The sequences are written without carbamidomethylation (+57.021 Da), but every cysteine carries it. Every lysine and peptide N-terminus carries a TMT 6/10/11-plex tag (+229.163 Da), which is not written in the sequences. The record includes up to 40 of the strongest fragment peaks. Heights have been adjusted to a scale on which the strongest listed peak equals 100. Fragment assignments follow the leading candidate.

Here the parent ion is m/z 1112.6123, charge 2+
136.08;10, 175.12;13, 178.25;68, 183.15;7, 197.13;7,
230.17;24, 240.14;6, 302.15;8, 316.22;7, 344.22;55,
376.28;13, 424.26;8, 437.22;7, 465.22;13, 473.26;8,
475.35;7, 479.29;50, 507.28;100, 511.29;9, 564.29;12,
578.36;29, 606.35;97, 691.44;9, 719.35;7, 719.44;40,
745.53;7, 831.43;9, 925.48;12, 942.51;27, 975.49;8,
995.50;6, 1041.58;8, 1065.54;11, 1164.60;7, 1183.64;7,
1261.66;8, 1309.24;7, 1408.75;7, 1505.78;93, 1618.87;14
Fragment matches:
175.12  y1
942.51  y9
1041.58  y10
1261.66  y12
1505.78  y14
1618.87  y15
344.22  b1
507.28  b2
606.35  b3
719.44  b4
1183.64  b8
925.48  y9-NH3
316.22  a1
479.29  a2
578.36  a3
691.44  a4
197.13  internal VP
302.15  internal PFG
424.26  internal PVVQ
465.22  internal PFGY
511.29  internal PVVQS
564.29  internal PFGYV
136.08  immonium Y
230.17  whole tag
Top hit: NYVIPFGYVPVVQSAGER
Posterior probability: 99%
Lower-ranked matches: -
Elemental formula: C101[13C]4H159N24[15N]O28
Calculated monoisotopic mass: 2223.1891 Da
Error: +9.4 ppm
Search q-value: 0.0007
Measured neutral mass: 2223.210 Da
Order not shown by the fragments: P5-F6, G7-Y8, P10-E17

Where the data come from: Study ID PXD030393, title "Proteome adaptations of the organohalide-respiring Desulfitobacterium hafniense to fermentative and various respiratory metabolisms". Source organism: Desulfitobacterium hafniense DCB-2. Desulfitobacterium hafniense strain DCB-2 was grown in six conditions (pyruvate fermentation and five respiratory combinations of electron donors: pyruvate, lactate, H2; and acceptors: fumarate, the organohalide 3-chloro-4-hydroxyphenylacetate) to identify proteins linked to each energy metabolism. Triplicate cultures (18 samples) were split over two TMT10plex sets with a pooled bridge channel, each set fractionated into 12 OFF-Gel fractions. Enzyme: trypsin. Acquisition details: instrument Orbitrap Fusion Lumos, fragmentation HCD.